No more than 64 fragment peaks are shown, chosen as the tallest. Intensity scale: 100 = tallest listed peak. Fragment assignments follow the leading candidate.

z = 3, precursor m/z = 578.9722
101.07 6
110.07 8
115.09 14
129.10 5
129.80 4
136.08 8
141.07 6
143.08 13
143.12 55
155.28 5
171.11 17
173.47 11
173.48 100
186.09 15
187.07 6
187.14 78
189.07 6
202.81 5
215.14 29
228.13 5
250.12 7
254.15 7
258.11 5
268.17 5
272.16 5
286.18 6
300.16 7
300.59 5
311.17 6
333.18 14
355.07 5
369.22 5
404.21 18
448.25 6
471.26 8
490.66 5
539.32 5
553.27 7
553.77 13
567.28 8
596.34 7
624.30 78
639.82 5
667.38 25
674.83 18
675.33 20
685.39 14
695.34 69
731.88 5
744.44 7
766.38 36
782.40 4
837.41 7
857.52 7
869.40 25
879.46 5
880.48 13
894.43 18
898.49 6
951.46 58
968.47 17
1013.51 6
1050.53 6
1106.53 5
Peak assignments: 333.18 y3, 404.21 y4, 567.28 y5, 624.30 y6, 695.34 y7, 766.38 y8, 837.41 y9, 894.43 y10, 951.46 y11, 1050.53 y12, 215.14 b2, 286.18 b3, 685.39 b8, 129.10 y1-H2O, 268.17 b3-H2O, 369.22 b4-H2O, 539.32 b6-H2O, 596.34 b7-H2O, 667.38 b8-H2O, 187.14 a2, 115.09 AA-CO internal, 143.08 AA internal, 143.12 LG-CO internal, 171.11 LG internal, 186.09 GGA internal, 187.07 GE internal, 228.13 LGG internal, 254.15 TLG-H2O internal, 258.11 AGE internal, 272.16 TLG internal, 136.08 Y immonium
Match: TLATLGGAVGGAAAGYAGEK
Confidence: confident, 99%
Not ruled out: none found
PTMs: none; Calculated monoisotopic mass: 1733.8948 Da; Precursor mass error: -0.0 ppm; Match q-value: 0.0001; Source protein: Lipoprotein, putative (DVU_2428, Q729C3); Residues: 83-102; Organism: Nitratidesulfovibrio vulgaris; Order taken from the database: T1-L2, T4-A8, G18-K20

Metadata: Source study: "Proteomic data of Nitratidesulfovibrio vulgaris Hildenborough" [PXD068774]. The sample was obtained from Nitratidesulfovibrio vulgaris str. Hildenborough. The peptides come from proteins digested with trypsin. Tandem mass spectra were obtained on Orbitrap Fusion by means of HCD fragmentation.